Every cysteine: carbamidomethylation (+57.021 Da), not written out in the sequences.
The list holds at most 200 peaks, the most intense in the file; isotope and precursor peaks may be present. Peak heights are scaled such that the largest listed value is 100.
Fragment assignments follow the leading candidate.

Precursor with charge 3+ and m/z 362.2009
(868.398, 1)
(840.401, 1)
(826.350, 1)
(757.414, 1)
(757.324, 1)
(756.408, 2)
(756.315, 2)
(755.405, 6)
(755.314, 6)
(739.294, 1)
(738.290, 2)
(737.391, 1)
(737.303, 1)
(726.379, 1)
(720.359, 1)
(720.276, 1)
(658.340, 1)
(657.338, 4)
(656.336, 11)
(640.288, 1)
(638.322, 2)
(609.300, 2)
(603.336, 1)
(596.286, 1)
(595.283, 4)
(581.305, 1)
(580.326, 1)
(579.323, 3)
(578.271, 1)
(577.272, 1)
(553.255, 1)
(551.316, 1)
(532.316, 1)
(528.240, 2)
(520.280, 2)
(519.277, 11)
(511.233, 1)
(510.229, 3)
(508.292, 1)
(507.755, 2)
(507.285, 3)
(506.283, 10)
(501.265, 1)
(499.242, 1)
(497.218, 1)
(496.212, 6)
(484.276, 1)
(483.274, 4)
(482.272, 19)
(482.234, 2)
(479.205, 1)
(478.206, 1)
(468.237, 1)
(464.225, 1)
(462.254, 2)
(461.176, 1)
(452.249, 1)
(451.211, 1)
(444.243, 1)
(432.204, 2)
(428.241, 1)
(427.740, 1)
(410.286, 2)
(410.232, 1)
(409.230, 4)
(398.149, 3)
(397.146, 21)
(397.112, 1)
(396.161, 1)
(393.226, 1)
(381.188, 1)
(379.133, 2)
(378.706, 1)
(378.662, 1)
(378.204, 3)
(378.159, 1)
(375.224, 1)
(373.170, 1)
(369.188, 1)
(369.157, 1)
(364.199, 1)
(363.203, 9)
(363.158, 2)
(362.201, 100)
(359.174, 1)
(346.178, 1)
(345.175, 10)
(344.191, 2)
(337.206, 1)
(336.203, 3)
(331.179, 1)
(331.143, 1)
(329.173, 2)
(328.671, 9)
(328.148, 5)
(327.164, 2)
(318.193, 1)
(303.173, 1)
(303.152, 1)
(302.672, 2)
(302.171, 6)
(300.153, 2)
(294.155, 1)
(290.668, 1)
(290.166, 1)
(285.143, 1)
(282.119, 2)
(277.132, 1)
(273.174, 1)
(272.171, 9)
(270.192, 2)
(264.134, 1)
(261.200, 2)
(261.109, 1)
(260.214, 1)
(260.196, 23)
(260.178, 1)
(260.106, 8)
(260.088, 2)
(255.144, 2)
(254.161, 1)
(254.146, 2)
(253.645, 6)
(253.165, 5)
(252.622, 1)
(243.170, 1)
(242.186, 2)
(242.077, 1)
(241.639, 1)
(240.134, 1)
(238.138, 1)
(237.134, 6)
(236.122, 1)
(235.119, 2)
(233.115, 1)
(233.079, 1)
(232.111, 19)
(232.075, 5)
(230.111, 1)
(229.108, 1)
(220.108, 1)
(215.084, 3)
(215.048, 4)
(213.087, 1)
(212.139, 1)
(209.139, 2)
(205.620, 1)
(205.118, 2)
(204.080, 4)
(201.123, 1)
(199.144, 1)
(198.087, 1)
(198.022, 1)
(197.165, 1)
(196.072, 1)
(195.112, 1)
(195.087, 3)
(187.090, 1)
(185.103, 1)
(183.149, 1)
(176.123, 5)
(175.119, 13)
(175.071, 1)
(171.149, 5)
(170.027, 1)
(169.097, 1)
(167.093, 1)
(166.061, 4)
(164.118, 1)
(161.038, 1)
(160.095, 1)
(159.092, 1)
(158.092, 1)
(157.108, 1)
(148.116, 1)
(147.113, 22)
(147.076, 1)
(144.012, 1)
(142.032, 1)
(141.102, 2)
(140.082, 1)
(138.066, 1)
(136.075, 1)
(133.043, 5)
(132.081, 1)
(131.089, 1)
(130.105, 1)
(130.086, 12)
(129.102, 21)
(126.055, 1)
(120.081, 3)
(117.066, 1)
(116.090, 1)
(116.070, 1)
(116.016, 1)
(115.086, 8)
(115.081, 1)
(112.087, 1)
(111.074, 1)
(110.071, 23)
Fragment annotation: y1 +R at 175.119 | y2 +P at 272.171 | y3 +H at 409.230 | y3++ at 205.118 | y4 +P at 506.283 | y4++ at 253.645 | y5 +P at 603.336 | y5++ at 302.171 | b2 +IR at 270.192 | b4 +PD at 482.272 | b4++ at 241.639 | b5 +P at 579.323 | b5++ at 290.166 | y1-H2O at 157.108 | y1-NH3 at 158.092 | y2-H2O at 254.161 | y2-NH3 at 255.144 | b2-NH3 at 253.165 | internal RPD at 369.188 | H immonium at 110.071 | R-NH3 immonium at 112.087 | H immonium 13C at 111.074 | y3++ 13C at 205.620 | y4++ 13C at 254.146 | y2 13C at 273.174 | b5++ 13C at 290.668 | y5++ 13C at 302.672 | y5++ 13C2 at 303.173 | y3 13C at 410.232 | b4 13C at 483.274 | b4 13C2 at 484.276 | y4 13C at 507.285 | y4 13C2 at 508.292 | b5 13C at 580.326
Likeliest peptide: IRPDPPHPR (prob. 0.90)
Modified residues: none
Formula: C48H77N17O12
Mass error: -11.9 ppm
Explained intensity: 20%
Cleavages seen: 6 of 8
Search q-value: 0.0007

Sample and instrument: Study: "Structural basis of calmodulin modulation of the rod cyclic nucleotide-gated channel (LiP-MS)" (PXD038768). The sample was taken from Bos taurus. Experimental condition: material: rod outer segment membranes. Protease for the digest: trypsin. Acquired on Orbitrap Exploris 480 with HCD.